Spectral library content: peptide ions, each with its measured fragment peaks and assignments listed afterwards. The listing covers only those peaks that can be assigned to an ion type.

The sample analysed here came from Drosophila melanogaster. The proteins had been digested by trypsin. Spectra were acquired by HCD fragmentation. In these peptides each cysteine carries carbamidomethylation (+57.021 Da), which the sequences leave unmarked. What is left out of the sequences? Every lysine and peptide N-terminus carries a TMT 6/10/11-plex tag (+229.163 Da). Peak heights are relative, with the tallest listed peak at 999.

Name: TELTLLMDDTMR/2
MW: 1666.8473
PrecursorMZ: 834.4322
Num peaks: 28
104.053 148 imm M
112.087 100 imm R-17
158.092 326 y1-17
175.119 794 y1
187.144 104 int. LT-28
215.139 157 int. LT
217.082 75 int. DT
230.170 999 cleaved tag
231.061 98 int. DD
243.134 77 int. EL
289.133 117 y2-17
303.223 232 a1
306.159 101 y2
310.212 108 int. LTL-18
328.223 75 int. LTL
331.218 194 b1
407.207 571 y3
432.266 183 a2
460.260 353 b2
522.235 306 y4
545.349 87 a3
573.345 333 b3
656.381 232 b4-18
674.394 432 b4
759.481 82 a5
769.466 81 b5-18
787.477 290 b5
900.561 128 b6
Estimated confidence: very strong

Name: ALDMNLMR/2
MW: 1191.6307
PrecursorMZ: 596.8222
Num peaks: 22
104.053 280 imm M
112.087 131 imm R-17
158.093 334 y1-17
175.119 841 y1
200.140 76 int. NL-28
201.124 71 int. LD-28
228.134 112 int. NL
229.119 128 int. LD
230.170 868 cleaved tag
246.091 306 int. MN
273.213 228 a1
289.133 208 y2-17
301.207 344 b1
306.159 76 y2
359.175 80 int. MNL
361.118 99 int. DMN
414.292 186 b2
529.318 999 b3
660.361 315 b4
664.327 382 y5
746.408 162 a5
774.402 393 b5
Estimated confidence: very strong

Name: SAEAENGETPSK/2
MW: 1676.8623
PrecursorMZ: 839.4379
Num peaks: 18
230.170 999 cleaved tag
272.123 57 int. AEA
288.118 63 int. GET
289.207 154 a1
317.202 314 b1
360.245 98 a2
376.276 115 y1
388.240 197 b2
463.308 85 y2
489.287 177 a3
517.283 394 b3
560.325 82 a4
560.362 303 y3
588.320 118 b4
661.407 51 y4
689.370 66 a5
717.362 128 b5
831.406 84 b6
Estimated confidence: very strong

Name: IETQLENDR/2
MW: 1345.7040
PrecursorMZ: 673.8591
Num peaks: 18
112.087 128 imm R-17
158.093 168 y1-17
175.119 999 y1
230.170 754 cleaved tag
273.119 108 y2-17
290.146 152 y2
315.260 122 a1
343.255 119 b1
387.164 68 y3-17
404.189 106 y3
472.298 137 b2
573.346 77 b3
701.406 294 b4
814.489 92 b5
875.423 112 y7
943.532 66 b6
1004.464 129 y8
1172.602 68 b8
Estimated confidence: very strong

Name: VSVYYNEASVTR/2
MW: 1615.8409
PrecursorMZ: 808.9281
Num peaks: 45
112.087 73 imm R-17
136.076 462 imm Y
158.093 111 y1-17
159.113 62 int. SV-28
175.119 473 y1
187.108 51 int. SV
226.082 88 int. NE-18
230.170 999 cleaved tag
244.093 122 int. NE
259.140 191 y2-17
276.167 73 y2
278.114 104 int. YN
301.244 370 a1
315.131 60 int. NEA
329.239 326 b1
350.171 69 int. SVY
388.277 53 a2
398.261 50 b2-18
407.157 55 int. YNE
416.272 393 b2
441.178 50 int. YYN
462.268 74 y4
487.345 134 a3
497.330 52 b3-18
515.341 302 b3
533.305 297 y5
650.409 68 a4
662.348 56 y6
678.404 485 b4
759.365 62 y7-17
776.391 91 y7
799.925 46 p-18^2+
813.473 55 a5
841.468 262 b5
939.455 166 y8
955.511 226 b6
1056.560 47 a7
1084.557 161 b7
1102.519 299 y9
1155.590 95 b8
1201.587 143 y10
1224.612 82 b9-18
1242.624 92 b9
1270.609 54 y11-18
1288.619 618 y11
Estimated confidence: very strong